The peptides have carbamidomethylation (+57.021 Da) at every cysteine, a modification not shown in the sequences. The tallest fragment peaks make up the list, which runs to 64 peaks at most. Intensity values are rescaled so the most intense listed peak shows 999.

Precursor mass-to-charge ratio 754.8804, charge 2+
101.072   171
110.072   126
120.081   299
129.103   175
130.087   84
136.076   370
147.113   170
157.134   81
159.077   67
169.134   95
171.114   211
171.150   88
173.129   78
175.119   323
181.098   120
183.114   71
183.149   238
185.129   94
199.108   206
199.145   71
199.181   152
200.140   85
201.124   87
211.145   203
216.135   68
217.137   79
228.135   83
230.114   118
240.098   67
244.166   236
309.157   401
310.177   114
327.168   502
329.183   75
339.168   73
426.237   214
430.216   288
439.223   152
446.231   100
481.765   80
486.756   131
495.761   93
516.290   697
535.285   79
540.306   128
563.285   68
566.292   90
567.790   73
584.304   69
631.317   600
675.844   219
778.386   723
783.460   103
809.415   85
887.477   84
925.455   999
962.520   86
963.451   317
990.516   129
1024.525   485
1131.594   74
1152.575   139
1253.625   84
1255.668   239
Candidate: ASPTQVFFN(+0.98)GANVR (very high)
Mods: deamidation on N9
Elemental formula: C67H101N19O21
Theoretical neutral mass: 1507.7419 Da
Source protein: ATP synthase F(1) complex subunit delta, mitochondrial (ATP5F1D, P30049)
Position in protein: 43-56
Protein's organism: Homo sapiens
Order not shown by the fragments: A1-S2, G10-V13
Fragment assignments: 101.072 -> Imm-Q, 120.081 -> Imm-F, 159.077 -> b2, 171.114 -> PT-CO internal, 175.119 -> y1, 181.098 -> PT-H2O internal, 199.108 -> PT internal, 228.135 -> a3, 230.114 -> TQ internal, 309.157 -> PTQ-H2O internal, 327.168 -> PTQ internal, 329.183 -> TQV internal, 339.168 -> b4-H2O, 426.237 -> PTQV internal, 516.290 -> y5, 566.292 -> b6-H2O, 584.304 -> b6, 631.317 -> y6, 675.844 -> y12++, 778.386 -> y7, 925.455 -> y8, 1024.525 -> y9, 1152.575 -> y10, 1253.625 -> y11

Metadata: Sample origin: Homo sapiens. Conditions of this sample: method: Q Exactive, LC-MS/MS. Fragmentation = HCD.